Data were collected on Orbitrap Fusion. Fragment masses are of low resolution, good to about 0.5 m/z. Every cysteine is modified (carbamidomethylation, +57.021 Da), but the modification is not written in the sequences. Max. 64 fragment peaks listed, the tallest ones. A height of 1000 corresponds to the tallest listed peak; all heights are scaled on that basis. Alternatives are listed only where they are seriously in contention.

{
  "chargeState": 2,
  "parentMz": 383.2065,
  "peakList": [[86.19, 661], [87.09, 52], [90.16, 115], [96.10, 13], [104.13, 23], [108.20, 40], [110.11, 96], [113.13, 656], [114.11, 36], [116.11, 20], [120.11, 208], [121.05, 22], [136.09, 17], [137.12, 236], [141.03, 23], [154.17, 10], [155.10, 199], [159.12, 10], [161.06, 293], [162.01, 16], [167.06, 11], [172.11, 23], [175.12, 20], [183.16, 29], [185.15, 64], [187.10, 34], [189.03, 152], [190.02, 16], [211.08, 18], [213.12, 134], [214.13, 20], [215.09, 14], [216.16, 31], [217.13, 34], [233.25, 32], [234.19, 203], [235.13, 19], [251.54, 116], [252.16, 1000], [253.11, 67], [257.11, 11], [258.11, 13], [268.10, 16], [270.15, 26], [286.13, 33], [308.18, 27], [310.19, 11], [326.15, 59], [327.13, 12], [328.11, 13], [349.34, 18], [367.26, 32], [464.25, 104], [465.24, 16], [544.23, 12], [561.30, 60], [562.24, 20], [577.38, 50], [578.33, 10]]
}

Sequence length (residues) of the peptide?
Peptide length = 7 residues.

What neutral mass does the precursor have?
Applying (m/z − 1.00728) × 2 yields 764.398 Da.

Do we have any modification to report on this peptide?
Yes, namely a heavy SILAC label on K7.

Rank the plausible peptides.
GMLPDPK[Label:13C(6)15N(2)]
Est. probability: 99%

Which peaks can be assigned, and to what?
252.16 y2+, 86.19 immonium L/I, 161.06 a2+, 137.12 y1-H2O+, 234.19 y2-H2O+, 155.10 y1+, 189.03 b2+, 464.25 y4+, 577.38 y5+, 367.26 y3+, 104.13 immonium M, 465.24 y4+ isotope, 578.33 y5+ isotope